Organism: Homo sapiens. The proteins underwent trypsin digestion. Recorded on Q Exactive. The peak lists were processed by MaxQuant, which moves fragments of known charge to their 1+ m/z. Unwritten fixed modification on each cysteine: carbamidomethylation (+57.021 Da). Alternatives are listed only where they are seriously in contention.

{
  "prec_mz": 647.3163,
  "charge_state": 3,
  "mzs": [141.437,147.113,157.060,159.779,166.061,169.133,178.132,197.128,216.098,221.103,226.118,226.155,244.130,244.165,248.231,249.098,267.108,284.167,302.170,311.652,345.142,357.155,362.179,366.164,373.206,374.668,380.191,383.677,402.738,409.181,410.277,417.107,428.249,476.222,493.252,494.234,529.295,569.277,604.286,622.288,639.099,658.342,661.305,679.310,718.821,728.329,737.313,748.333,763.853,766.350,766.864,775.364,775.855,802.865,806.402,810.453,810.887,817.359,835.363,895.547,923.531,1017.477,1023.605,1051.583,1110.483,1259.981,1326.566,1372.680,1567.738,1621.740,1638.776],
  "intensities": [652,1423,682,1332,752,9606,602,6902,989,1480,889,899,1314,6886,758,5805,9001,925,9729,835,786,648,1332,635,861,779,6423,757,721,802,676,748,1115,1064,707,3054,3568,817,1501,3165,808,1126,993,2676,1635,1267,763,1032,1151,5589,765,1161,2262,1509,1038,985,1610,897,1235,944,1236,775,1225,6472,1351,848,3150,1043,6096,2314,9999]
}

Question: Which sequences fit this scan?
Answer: EHLNQGSSQETDKLAPVS
Estimated probability: 99%
Alternative assignments: none found

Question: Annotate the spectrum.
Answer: 302.170 is y3, 373.206 is y4, 267.108 is b2, 380.191 is b3, 494.234 is b4, 622.288 is b5, 311.652 is b5²⁺, 679.310 is b6, 766.350 is b7, 383.677 is b7²⁺, 1110.483 is b10, 1326.566 is b12, 1567.738 is b14, 1638.776 is b15, 249.098 is b2-H2O, 362.179 is b3-H2O, 476.222 is b4-H2O, 604.286 is b5-H2O, 661.305 is b6-H2O, 748.333 is b7-H2O, 374.668 is b7-H2O²⁺, 835.363 is b8-H2O, 718.821 is b13-H2O²⁺, 775.364 is b14-H2O²⁺, 775.855 is b14-NH3²⁺, 1621.740 is b15-NH3, 810.887 is b15-H2O²⁺, 169.133 is int(PV-CO), 197.128 is int(PV), 216.098 is int(SQ), 244.130 is int(DK), 345.142 is int(SQE), 410.277 is int(KLAP), 428.249 is int(DKLA), 493.252 is int(HLNQ)

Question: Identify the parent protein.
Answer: Secretogranin-2 (SCG2, P13521), residues 549 to 566.

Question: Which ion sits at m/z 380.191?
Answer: For m/z 380.191, the assignment is b3: the first 3 residues (EHL), charge 1+.

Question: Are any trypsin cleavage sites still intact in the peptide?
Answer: The enzyme failed to cut after K13, giving a count of 1.

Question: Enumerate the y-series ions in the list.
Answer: y3 and y4.